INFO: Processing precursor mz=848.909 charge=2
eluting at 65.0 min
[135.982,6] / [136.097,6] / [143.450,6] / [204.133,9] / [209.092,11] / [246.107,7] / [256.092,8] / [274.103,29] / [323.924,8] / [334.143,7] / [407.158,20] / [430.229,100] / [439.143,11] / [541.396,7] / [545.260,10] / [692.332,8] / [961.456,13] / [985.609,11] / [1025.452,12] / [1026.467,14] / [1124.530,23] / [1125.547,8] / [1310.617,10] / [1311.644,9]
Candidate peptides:
1) GDTLSVVSM(ox)VFDPEGK (very strong, 99%)
PTMs: oxidation on M9
Chemical formula: C73H117N17O27S
Calculated monoisotopic mass: 1695.8026 Da
Matched intensity: 67%
Bond coverage: 8 of 15
Source protein: Flagellar M-ring protein (fliF, Q18CY4)
Organism: Clostridioides difficile
Residues whose order the peaks leave open: G1-T3, S5-V6, S8-V10, P13-E14, G15-K16
Fragment annotation: 430.229 -> y4, 274.103 -> b3, 1124.530 -> y10, 961.456 -> y9-CH4SO, 1025.452 -> y9, 545.260 -> y5, 1310.617 -> y12, 204.133 -> y2, 256.092 -> b3-H2O, 692.332 -> y6, 334.143 -> int. VSM(ox), 246.107 -> a3

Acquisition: The sample originates from Clostridioides difficile 630. The study follows the proteome of Clostridioides difficile 630Δerm adapting to a sublethal dose of the antimicrobial peptide nisin. Cultures in three biological replicates were sampled before treatment and 90 and 180 min after nisin addition. Cytosolic and membrane-enriched fractions were analysed separately by gel-based LC-MS/MS. Experimental condition: strain: 630Δerm; genotype: wild type; material: cells; medium: brain heart infusion; treatment: none (control, before nisin); time: 0 min; extract: membrane fraction; method: Q Exactive, top10 DDA. Proteolytic enzyme: trypsin. Ion dissociation was performed by HCD.